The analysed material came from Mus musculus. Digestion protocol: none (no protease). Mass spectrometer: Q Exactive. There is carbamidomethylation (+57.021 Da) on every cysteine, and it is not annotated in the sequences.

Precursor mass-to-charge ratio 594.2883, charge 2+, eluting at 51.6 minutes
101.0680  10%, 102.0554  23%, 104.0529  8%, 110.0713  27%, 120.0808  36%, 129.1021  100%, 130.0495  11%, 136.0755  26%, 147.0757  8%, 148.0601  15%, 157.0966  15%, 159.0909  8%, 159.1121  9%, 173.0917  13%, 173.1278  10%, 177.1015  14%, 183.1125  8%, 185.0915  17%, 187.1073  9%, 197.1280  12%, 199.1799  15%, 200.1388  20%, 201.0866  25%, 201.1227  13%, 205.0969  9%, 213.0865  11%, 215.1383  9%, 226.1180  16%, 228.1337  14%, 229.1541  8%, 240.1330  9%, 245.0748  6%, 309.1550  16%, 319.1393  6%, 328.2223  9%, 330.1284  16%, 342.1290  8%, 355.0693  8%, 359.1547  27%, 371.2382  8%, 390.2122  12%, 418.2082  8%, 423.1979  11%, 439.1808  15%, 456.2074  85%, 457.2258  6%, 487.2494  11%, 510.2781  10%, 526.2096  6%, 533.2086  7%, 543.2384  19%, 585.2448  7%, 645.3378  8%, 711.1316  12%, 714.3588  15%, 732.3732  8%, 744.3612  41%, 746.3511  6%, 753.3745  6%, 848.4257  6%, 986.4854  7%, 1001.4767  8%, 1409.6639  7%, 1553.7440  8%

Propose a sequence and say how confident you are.
- GFGGVQVSPPNE (99%)

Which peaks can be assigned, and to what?
148.06 (y1), 359.15 (y3), 456.21 (y4), 543.24 (y5), 205.10 (b2), 319.14 (b4), 418.21 (b5), 645.34 (b7), 732.37 (b8), 130.05 (y1-H2O), 245.07 (y2-NH3), 342.13 (y3-NH3), 439.18 (y4-NH3), 526.21 (y5-NH3), 714.36 (b8-H2O), 177.10 (a2), 390.21 (a5), 309.16 (int(PPN)), 102.06 (Imm-E), 120.08 (Imm-F)

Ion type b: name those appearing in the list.
b2, b4, b5, b7 and b8.